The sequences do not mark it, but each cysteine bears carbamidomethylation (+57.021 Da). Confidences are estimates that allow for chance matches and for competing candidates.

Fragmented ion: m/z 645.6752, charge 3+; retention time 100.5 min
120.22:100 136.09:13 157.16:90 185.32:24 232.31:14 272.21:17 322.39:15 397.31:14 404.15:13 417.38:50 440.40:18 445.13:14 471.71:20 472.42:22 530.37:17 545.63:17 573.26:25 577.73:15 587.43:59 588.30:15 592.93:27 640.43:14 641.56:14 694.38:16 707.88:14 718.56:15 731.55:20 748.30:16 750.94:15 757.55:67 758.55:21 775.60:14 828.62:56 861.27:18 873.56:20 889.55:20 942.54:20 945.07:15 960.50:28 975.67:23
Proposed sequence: ALSFN[+0.9840]GLANAFAIGGINAGR (0.75); else ALSFNGLAN[+0.9840]AFAIGGINAGR (0.15)
Positional isomers that this scan does not fully resolve.
Ion assignments under the best match:
120.22 100 immonium F
136.09 13 ?
157.16 90 a2 or y1-18
185.32 24 b2
232.31 14 y2
272.21 17 b3
322.39 15 ?
397.31 14 ?
404.15 13 ?
417.38 50 y4
440.40 18 ?
445.13 14 ?
471.71 20 ?
472.42 22 ?
530.37 17 y5
545.63 17 ?
573.26 25 ?
577.73 15 ?
587.43 59 y6
588.30 15 y6 13C
592.93 27 ?
640.43 14 ?
641.56 14 ?
694.38 16 ?
707.88 14 ?
718.56 15 ?
731.55 20 ?
748.30 16 ?
750.94 15 ?
757.55 67 y8
758.55 21 y8 13C
775.60 14 b8
828.62 56 y9
861.27 18 ?
873.56 20 ?
889.55 20 b9
942.54 20 b10-18
945.07 15 ?
960.50 28 b10
975.67 23 y10

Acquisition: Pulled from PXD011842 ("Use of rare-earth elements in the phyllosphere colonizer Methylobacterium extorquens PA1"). In terms of species, the sample is from Methylorubrum extorquens PA1. Recorded for this sample: strain: PA1; material: bacterial cells. Enzymatic digestion was performed using trypsin. Instrument and fragmentation method: Orbitrap Fusion, HCD. MS2 resolution: low (0.5 m/z tolerance).